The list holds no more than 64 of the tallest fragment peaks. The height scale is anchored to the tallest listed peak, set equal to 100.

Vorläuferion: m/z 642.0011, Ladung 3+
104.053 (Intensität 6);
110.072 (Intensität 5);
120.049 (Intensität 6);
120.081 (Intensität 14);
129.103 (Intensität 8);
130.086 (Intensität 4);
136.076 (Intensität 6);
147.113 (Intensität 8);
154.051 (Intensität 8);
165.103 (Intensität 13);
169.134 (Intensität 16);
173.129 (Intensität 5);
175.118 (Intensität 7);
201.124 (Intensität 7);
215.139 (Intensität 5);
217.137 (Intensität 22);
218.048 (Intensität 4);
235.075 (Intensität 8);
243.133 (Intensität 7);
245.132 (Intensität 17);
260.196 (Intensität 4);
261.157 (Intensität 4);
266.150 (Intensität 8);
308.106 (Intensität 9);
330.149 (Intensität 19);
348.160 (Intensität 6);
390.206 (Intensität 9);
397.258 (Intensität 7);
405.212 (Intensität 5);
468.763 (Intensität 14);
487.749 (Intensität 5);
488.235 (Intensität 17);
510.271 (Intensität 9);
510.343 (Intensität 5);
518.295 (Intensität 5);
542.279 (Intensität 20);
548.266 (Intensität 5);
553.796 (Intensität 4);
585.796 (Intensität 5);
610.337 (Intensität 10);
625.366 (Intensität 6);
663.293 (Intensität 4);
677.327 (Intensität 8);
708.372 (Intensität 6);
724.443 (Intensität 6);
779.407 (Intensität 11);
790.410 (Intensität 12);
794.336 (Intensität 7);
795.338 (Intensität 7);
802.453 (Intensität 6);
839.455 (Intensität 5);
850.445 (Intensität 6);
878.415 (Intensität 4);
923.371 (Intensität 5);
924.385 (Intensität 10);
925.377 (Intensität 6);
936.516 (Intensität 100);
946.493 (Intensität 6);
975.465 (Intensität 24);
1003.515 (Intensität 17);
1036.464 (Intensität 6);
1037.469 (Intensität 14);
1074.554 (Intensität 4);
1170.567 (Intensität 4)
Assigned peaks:
| m/z | ion |
|---|---|
| 175.12 | y1 +R |
| 405.21 | y3 +TE |
| 518.30 | y4 +L |
| 802.45 | y7 +GNL |
| 946.49 | y9 +GS |
| 1003.52 | y10 +G |
| 1074.55 | y11 +A |
| 708.37 | b7 |
| 779.41 | b8 +A |
| 390.21 | b8++ |
| 850.45 | b9 +A |
| 110.07 | imm(H) |
Peptide: AHLTVGQ(+0.98)AAAGGSGNLLTER
Certainty: likely

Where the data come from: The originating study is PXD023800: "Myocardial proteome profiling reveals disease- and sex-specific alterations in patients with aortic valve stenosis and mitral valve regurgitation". Sampled organism(s): Homo sapiens. Sample details: run type: pooled QC; method: Q Exactive HF-X, label-free data-dependent acquisition, unfractionated. The digesting enzyme was trypsin. Acquired with HCD fragmentation.